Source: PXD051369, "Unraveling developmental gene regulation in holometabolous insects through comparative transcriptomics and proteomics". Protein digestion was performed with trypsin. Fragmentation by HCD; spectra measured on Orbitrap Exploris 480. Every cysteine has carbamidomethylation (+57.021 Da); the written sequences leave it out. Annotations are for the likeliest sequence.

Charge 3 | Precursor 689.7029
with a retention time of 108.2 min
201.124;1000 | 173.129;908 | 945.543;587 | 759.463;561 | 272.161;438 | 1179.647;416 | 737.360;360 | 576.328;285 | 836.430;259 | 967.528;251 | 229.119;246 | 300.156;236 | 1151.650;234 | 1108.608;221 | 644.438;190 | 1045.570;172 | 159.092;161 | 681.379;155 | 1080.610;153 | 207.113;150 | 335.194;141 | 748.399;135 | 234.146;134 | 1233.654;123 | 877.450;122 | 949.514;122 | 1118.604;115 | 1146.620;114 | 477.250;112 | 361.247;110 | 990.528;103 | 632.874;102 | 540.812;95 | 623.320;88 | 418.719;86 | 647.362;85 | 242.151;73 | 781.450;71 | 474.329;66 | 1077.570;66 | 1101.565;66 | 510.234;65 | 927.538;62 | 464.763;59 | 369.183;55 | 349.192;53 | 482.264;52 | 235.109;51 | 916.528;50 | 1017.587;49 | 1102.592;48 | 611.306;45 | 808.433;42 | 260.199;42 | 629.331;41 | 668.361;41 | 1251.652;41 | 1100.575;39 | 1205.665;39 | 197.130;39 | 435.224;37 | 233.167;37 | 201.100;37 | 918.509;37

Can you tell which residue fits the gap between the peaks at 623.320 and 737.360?
The residue mass of asparagine (N) is 114.043, which matches the gap of 114.040.

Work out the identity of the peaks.
mz,ion
272.161,internal TAV
349.192,y3
369.183,b7 2+
418.719,b8 2+
477.250,y5
510.234,b5
576.328,y6
623.320,b6
647.362,y7
737.360,b7
748.399,y8
808.433,a8
836.430,b8
877.450,y9
949.514,b9
990.528,y10
1077.570,b10
1100.575,y11-H2O
1101.565,y11-NH3
1118.604,y11

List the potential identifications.
HLSDGINVIQLETAVGAAMK (firm)

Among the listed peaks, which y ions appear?
y3, y5, y6, y7, y8, y9, y10 and y11.